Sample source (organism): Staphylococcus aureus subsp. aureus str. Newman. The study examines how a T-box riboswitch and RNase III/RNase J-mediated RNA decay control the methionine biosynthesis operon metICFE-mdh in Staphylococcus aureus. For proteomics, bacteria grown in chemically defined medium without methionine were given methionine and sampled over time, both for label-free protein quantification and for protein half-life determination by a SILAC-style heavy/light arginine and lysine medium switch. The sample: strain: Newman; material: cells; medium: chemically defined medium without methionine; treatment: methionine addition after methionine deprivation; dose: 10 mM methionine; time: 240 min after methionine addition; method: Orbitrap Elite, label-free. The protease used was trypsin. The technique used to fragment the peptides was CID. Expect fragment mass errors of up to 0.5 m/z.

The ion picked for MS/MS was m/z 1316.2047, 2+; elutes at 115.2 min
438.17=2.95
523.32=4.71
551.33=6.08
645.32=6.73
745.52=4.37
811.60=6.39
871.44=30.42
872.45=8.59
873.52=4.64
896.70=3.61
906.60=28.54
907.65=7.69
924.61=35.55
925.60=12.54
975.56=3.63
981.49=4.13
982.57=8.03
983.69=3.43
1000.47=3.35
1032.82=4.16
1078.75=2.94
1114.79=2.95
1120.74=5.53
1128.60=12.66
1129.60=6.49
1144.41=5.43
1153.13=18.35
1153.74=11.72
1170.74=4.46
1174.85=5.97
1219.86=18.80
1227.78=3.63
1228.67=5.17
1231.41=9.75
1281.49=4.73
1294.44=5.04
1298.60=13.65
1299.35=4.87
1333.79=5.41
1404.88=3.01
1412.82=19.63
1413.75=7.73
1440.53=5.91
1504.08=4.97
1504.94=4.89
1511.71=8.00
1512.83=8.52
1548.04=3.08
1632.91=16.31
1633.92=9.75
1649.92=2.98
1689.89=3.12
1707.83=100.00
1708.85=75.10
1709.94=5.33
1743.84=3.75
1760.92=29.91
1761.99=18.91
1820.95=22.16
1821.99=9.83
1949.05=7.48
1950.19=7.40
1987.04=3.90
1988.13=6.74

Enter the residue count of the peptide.
24 residues.

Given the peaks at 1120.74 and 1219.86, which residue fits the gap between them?
The two peaks differ by 99.12; this matches valine (V), residue mass 99.07.

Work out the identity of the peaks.
mz,ion
1707.83,y15+
1708.85,y15+ 13C
924.61,b9+
871.44,y7+
1760.92,b17+
906.60,b9-H2O+
1820.95,y16+
1412.82,y12+
1761.99,b17+ 13C
1219.86,b12+
1632.91,b16+
1298.60,y11+
1128.60,y9+
925.60,b9+ 13C
1821.99,y16+ 13C
1231.41,y22++
1633.92,b16+ 13C
872.45,y7+ 13C
1512.83,y13+ 13C
982.57,y8-NH3+
1511.71,y13+
1413.75,y12+ 13C
1949.05,y17+
1950.19,y17+ 13C
645.32,y5+
1129.60,y9+ 13C
811.60,b8+
551.33,b6-NH3+
1174.85,y21++
1120.74,b11+
1333.79,b13+
1504.08,b15+
1504.94,b15+ 13C
981.49,y8-H2O+
1987.04,b19+
1227.78,y10+
896.70,a9+
983.69,y8-NH3+ 13C
1689.89,y15-H2O+
1404.88,b14+
438.17,b5-NH3+

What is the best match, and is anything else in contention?
LGLGNIDKLPVVNAVEQPEAYYTK
Certainty: 99%

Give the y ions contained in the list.
y5, y7, y9, y10, y11, y12, y13, y15, y16, y17, y21 and y22.

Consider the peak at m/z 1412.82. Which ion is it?
The identity of the m/z 1412.82 peak is y12+: the last 12 residues (NAVEQPEAYYTK), charge 1+.

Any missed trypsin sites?
1: after K8.